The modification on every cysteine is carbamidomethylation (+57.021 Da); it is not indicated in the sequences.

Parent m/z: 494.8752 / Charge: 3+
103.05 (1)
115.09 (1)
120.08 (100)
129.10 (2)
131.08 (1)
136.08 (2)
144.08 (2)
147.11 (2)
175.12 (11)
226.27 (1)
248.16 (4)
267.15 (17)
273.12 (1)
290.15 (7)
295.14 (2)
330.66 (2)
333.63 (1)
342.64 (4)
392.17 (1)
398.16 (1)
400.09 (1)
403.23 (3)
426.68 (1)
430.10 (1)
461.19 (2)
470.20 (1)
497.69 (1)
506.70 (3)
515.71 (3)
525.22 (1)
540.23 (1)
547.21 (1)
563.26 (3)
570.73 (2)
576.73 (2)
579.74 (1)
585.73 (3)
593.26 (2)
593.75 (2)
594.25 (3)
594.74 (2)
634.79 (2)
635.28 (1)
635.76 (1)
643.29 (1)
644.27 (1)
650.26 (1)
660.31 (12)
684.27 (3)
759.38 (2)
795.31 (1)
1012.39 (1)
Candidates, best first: unidentified

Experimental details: The digesting enzyme was trypsin. MS instrument: Orbitrap Exploris 480.